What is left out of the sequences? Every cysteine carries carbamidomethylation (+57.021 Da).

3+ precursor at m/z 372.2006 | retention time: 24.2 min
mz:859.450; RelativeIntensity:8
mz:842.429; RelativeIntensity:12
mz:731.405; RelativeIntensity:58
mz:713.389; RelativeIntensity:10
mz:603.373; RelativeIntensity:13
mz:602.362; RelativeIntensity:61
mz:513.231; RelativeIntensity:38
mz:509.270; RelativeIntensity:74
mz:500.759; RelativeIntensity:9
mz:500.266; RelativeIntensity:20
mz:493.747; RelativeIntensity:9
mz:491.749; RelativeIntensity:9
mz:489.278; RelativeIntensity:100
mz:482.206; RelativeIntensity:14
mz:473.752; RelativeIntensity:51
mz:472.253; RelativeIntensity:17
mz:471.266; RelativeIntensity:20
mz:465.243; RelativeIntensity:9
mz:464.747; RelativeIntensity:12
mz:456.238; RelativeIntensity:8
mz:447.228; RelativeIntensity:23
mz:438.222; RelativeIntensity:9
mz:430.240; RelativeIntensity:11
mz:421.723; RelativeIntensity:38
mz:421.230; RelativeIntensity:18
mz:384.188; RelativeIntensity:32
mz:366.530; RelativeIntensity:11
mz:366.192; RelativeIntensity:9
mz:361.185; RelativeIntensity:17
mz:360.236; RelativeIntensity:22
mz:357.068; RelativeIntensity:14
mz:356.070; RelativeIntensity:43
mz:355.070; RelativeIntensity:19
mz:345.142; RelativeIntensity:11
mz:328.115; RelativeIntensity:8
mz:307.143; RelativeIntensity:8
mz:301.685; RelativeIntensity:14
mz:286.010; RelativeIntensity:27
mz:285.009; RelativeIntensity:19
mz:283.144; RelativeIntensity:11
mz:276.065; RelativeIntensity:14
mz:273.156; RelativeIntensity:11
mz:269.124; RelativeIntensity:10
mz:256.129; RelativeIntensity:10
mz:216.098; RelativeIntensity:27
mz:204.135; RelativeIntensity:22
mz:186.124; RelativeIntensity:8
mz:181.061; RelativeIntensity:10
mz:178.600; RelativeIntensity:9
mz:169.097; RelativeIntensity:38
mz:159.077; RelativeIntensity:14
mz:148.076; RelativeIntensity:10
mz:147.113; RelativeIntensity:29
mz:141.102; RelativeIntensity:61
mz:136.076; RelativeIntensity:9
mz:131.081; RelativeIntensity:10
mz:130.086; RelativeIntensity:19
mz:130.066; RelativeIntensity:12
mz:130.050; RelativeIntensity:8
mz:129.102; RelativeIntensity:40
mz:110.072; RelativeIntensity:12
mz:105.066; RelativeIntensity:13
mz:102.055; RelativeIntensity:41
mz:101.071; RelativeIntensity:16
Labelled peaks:
147.11 y1 +K
204.14 y2 +G
360.24 y3 +R
489.28 y4 +E
602.36 y5 +I
301.69 y5^2
731.41 y6 +E
430.24 y7^2 +Q
473.75 y8^2 +S
509.27 y9^2 +A
169.10 b2 +PA
256.13 b3 +S
384.19 b4 +Q
513.23 b5 +E
456.24 b8^2 +IER
129.10 y1-18
130.09 y1-17
186.12 y2-18
471.27 y4-18
472.25 y4-17
713.39 y6-18
842.43 y7-17
421.23 y7-18^2
421.72 y7-17^2
464.75 y8-18^2
465.24 y8-17^2
500.27 y9-18^2
500.76 y9-17^2
447.23 b8-18^2
141.10 a2
366.19 precursor-18^3
131.08 internal AS-28
159.08 internal AS
216.10 internal SQ
345.14 internal SQE
101.07 imm. Q
102.06 imm. E
366.53 precursor-18^3 M+1
Proposed peptide: PASQEIERGK (99%)
Monoisotopic mass: 1113.5778 Da
Backbone bonds with an ion: 9 of 9
Precursor neutral mass: 1113.580 Da
Stretches of unproven order: none

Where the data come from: Source organism: Homo sapiens. Conditions of this sample: material: colorectal tissue, microdissected cells (FFPE); clinical group: adenoma. The spectra were recorded with HCD fragmentation.